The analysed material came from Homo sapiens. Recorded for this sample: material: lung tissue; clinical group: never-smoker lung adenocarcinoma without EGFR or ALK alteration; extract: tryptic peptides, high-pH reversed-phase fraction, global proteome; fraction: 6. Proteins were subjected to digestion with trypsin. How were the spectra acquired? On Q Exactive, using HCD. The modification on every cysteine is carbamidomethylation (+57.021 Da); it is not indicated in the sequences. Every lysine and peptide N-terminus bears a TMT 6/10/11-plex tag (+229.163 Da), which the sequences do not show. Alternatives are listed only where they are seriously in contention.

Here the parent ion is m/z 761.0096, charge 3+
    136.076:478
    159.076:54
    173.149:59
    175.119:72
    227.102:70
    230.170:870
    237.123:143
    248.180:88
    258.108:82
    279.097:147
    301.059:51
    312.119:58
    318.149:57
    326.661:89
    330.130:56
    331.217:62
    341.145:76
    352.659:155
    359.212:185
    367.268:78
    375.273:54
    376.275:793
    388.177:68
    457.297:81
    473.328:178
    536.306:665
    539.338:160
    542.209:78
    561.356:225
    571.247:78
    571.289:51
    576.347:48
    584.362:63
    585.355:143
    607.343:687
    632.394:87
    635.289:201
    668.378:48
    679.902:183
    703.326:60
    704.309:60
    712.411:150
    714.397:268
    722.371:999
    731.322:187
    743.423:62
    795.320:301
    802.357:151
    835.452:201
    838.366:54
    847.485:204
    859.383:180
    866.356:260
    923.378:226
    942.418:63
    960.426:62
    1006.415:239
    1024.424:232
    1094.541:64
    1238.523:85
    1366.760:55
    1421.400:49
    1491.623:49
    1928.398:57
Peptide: EM[Oxidation]ECAGTYDGSIDACK 0.99
Mods: oxidation on M2
Molecular formula: C87[13C]8H151N21[15N]2O35S3
Precursor error: -1.9 ppm
Intensity explained: 67%
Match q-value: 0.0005
Source protein: Complement factor I (CFI, P05156)
Species: Homo sapiens
Neutral mass: 2280.007 Da
Identified fragments:
    136.076:478 <immonium Y>
    159.076:54 <GT internal>
    173.149:59 <?>
    175.119:72 <?>
    227.102:70 <?>
    230.170:870 <intact tag>
    237.123:143 <?>
    248.180:88 <?>
    258.108:82 <?>
    279.097:147 <YD internal>
    301.059:51 <?>
    312.119:58 <?>
    318.149:57 <?>
    326.661:89 <?>
    330.130:56 <?>
    331.217:62 <a1>
    341.145:76 <?>
    352.659:155 <?>
    359.212:185 <b1>
    367.268:78 <?>
    375.273:54 <?>
    376.275:793 <y1>
    388.177:68 <?>
    457.297:81 <?>
    473.328:178 <?>
    536.306:665 <y2>
    539.338:160 <?>
    542.209:78 <?>
    561.356:225 <?>
    571.247:78 <?>
    571.289:51 <b3-CH4SO>
    576.347:48 <?>
    584.362:63 <?>
    585.355:143 <?>
    607.343:687 <y3>
    632.394:87 <?>
    635.289:201 <b3>
    668.378:48 <?>
    679.902:183 <?>
    703.326:60 <?>
    704.309:60 <?>
    712.411:150 <?>
    714.397:268 <?>
    722.371:999 <y4>
    731.322:187 <b4-CH4SO>
    743.423:62 <?>
    795.320:301 <b4>
    802.357:151 <b5-CH4SO>
    835.452:201 <y5>
    838.366:54 <a5>
    847.485:204 <?>
    859.383:180 <b6-CH4SO>
    866.356:260 <b5>
    923.378:226 <b6>
    942.418:63 <?>
    960.426:62 <b7-CH4SO>
    1006.415:239 <b7-H2O>
    1024.424:232 <b7>
    1094.541:64 <y8>
    1238.523:85 <b9-CH4SO>
    1366.760:55 <?>
    1421.400:49 <?>
    1491.623:49 <?>
    1928.398:57 <?>